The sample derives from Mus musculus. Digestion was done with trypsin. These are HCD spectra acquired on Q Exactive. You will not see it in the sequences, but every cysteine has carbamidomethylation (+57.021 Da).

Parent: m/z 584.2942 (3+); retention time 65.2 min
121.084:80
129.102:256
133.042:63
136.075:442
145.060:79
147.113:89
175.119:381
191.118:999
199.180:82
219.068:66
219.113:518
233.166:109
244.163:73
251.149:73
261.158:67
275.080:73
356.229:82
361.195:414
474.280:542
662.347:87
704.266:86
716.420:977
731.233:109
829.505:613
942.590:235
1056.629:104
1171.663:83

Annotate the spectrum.
175.119 [y1 +R] | 361.195 [y2 +W] | 474.280 [y3 +L] | 716.420 [y4 +K[+114.0429]] | 829.505 [y5 +I] | 942.590 [y6 +L] | 1056.629 [y7 +N] | 1171.663 [y8 +D] | 219.113 [b2 +FA] | 191.118 [a2] | 145.060 [SG internal] | 275.080 [GGC internal] | 356.229 [IK[+114.0429] internal] | 133.042 [immonium C(cam)]

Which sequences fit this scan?
  FASGGCDNLIK[+114.0429]LWR, probability 99%

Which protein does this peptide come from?
Protein SEC13 homolog (Sec13, Q9D1M0), residues 182 to 195.

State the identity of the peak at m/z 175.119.
Peak m/z 175.119 -> y1: the last residue (R), charge 1+.

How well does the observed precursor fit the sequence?
The theoretical m/z is 584.2946, which gives an error of -0.7 ppm.